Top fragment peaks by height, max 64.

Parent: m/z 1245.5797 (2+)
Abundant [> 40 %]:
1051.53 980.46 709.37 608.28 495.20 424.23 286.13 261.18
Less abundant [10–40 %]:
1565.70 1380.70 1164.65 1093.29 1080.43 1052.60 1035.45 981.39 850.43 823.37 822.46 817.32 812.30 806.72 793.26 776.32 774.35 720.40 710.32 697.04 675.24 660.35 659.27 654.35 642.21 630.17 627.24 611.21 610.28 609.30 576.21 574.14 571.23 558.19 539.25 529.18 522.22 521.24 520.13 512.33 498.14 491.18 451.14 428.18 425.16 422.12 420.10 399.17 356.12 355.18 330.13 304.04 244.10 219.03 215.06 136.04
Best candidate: MTAM(+15.99)SNASDNASELAGTLTLAYNK 98%
Precursor mass error: +1.4 ppm
Matched intensity: 57%
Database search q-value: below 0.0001
From protein: ATP synthase gamma chain (atpG, Q112Z7)
Residues: 271-294
Precursor neutral mass: 2489.145 Da
Residues the ladder does not order: M1-A3, S5-D9, N10-A11, S12-E13, G16-T17, N23-K24
Interpreted peaks: [(136.04, "imm. Y"), (215.06, "b2-H2O"), (244.10, "y2-NH3"), (261.18, "y2"), (286.13, "b3-H2O"), (304.04, "b3"), (424.23, "y3"), (451.14, "b4"), (495.20, "y4"), (520.13, "b5-H2O"), (608.28, "y5"), (609.30, "y5 isotope"), (709.37, "y6"), (710.32, "y6 isotope"), (793.26, "b8-NH3"), (822.46, "y7"), (823.37, "y7 isotope"), (980.46, "y9"), (981.39, "y9 isotope"), (1051.53, "y10"), (1052.60, "y10 isotope"), (1093.29, "b11-NH3"), (1164.65, "y11"), (1380.70, "y13"), (1565.70, "y15")]

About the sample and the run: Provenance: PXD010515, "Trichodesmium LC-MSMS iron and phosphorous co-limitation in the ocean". Derived from Trichodesmium erythraeum IMS101. Sample details: strain: IMS101. The digest was prepared with trypsin. Which instrument? Orbitrap Fusion. Fragment tolerance: 0.5 m/z.